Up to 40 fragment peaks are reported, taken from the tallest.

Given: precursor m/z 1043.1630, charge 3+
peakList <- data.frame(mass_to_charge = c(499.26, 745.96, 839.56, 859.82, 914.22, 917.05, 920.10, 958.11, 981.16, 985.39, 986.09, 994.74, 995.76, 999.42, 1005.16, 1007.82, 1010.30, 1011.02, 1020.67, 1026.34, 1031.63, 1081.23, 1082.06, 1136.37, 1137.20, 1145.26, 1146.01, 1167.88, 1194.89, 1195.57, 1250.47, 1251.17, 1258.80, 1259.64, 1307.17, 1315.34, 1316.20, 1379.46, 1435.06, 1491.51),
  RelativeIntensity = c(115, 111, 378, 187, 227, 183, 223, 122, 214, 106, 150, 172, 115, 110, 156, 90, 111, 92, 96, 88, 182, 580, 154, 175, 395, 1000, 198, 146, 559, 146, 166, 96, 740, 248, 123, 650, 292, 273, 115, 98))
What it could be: {"(fo)-NDLQLQVQAEQDNLNDAEERC(cam)DQLIK": "35%"}
Observed mass: 3126.467 Da
Fragment ions: 499.26: b4, 745.96: y12++, 839.56: b7 or y21+++, 859.82: y14++, 917.05: y15++, 920.10: y23+++, 981.16: y16++, 1081.23: y18++, 1145.26: y19++, 1194.89: y20++, 1258.80: y21++, 1315.34: y22++, 1379.46: y23++, 1435.06: b24++, 1491.51: b25++

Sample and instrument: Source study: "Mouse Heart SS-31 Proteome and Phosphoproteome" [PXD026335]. The sample analysed here came from Mus musculus. The sample: material: heart; extract: phosphopeptide enrichment (Fe-IMAC); method: LTQ Orbitrap Velos, CID ion trap MS/MS. The proteins had been digested by trypsin. Which fragmentation method? CID. The fragment scans are low resolution (about ±0.5 m/z).